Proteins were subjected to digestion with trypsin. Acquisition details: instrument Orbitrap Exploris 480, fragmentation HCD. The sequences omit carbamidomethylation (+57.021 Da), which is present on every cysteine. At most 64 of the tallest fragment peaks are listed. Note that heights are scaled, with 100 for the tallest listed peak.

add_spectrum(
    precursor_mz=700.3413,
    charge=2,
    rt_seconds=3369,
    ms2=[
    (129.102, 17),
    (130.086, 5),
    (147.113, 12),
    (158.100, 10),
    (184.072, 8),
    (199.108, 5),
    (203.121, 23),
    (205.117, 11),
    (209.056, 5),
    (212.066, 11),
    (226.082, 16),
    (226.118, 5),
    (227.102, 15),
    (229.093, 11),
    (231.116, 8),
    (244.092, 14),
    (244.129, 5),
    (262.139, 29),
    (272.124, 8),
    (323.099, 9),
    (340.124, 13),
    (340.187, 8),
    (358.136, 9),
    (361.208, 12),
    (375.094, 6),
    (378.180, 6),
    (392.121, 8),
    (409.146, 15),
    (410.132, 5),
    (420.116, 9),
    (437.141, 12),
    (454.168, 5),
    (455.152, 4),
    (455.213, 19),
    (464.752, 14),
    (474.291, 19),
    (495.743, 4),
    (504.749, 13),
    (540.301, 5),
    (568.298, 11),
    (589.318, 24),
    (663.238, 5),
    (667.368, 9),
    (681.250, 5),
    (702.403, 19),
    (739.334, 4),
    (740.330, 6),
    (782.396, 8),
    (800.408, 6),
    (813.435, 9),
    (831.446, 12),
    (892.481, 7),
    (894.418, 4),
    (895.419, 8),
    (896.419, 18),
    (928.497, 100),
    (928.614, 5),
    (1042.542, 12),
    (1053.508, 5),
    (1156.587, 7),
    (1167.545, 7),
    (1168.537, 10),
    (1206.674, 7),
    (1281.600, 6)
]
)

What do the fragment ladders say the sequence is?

Precursor neutral mass is 1398.668 Da (m/z 700.3413, charge state 2+).

y ladder (C-terminus first), start = water + proton (19.018):
y1 147.113: +128.095 = K
y2 262.139: +115.026 = D
y3 361.208: +99.069 = V
y4 474.291: +113.083 = L/I
y5 589.318: +115.027 = D
y6 702.403: +113.085 = L/I
y7 831.446: +129.043 = E
y8 928.497: +97.051 = P
y9 1042.542: +114.045 = N
y10 1156.587: +114.045 = N
From: last y ion; to: whole peptide (MH+); difference: 243.09 = a gap that may be D + Q, or E + N, or G + W (this step gives no order)

b series, N-terminal residue first, counted from a proton (1.007):
b2 244.092: +243.085 = a gap that may be D + Q, or E + N, or G + W (this step gives no order)
b3 358.136: +114.044 = N

Result: (243.085 Da)NNPELDLVDK, incomplete where a mass is shown. Mass does not tell L from I, so L stands for either.

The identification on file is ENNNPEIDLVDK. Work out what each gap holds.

243.085: EN, 243.086 by calculation
Calculated mass 1398.663 Da; observed 1398.668 Da.

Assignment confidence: 99%
Peak identities:
mz,ion
129.102,y(1)-H2O
130.086,y(1)-NH3
147.113,y(1)
199.108,int PE-CO
226.082,b(2)-H2O
227.102,int PE
229.093,int NN
244.092,b(2)
244.129,y(2)-H2O
262.139,y(2)
340.124,b(3)-H2O
340.187,int PEI
358.136,b(3)
361.208,y(3)
454.168,b(4)-H2O
455.152,b(4)-NH3
455.213,int PEID
464.752,y(8) 2+
474.291,y(4)
568.298,int PEIDL
589.318,y(5)
667.368,int PEIDLV
681.250,b(6)-NH3
702.403,y(6)
813.435,y(7)-H2O
831.446,y(7)
928.497,y(8)
1042.542,y(9)
1156.587,y(10)